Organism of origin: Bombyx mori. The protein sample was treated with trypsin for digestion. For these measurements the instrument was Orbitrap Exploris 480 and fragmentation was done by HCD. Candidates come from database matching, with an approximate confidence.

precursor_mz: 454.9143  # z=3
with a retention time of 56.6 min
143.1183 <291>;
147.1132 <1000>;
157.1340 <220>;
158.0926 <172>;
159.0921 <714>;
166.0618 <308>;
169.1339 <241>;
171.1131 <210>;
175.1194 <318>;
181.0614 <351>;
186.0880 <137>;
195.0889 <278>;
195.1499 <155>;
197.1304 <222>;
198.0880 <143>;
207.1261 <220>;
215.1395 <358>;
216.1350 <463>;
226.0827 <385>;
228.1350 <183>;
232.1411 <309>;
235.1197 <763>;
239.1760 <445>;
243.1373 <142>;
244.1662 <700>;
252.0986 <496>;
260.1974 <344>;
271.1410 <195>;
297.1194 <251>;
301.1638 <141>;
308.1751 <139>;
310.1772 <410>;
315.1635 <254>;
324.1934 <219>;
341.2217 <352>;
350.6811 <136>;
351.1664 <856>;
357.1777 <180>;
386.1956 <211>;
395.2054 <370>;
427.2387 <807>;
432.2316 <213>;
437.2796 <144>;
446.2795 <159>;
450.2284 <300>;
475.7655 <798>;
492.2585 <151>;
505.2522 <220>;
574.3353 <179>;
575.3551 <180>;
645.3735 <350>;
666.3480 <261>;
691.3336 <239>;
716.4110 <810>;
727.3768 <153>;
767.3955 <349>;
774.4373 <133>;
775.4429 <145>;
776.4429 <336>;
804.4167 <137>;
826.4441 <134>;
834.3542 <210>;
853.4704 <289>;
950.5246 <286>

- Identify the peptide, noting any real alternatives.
  QNAVPHAAQWLK (99%)

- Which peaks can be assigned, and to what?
  147.1132	y1
716.4110	y6
427.2387	y7²⁺
475.7655	y8²⁺
235.1197	int. PH
159.0921	immonium W
226.0827	b2-NH3
395.2054	b8²⁺
645.3735	y5
260.1974	y2
450.2284	b9-H2O²⁺
143.1183	int. AV-CO
853.4704	y7
950.5246	y8
315.1635	b6-H2O²⁺
297.1194	b3-NH3
169.1339	int. VP-CO
691.3336	int. PHAAQW
197.1304	int. VP
207.1261	int. PH-CO
505.2522	int. PHAAQ
386.1956	b8-H2O²⁺
171.1131	int. AV
271.1410	int. AAQ
574.3353	y4
158.0926	int. NA-CO
446.2795	y3
492.2585	b5-H2O
186.0880	int. NA
350.6811	b7-H2O²⁺

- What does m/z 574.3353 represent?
  Assignment for m/z 574.3353: y4, i.e. the last 4 residues (QWLK), charge 1+.

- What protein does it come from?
  Beta-1,3-glucan recognition protein 3 (bGRP3, B5BSX8), residues 408 to 419 (shared; other genes: 1).

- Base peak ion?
  The annotation at m/z 147.1132 is y1, which stands for the last residue (K), charge 1+.

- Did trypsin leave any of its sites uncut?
  None.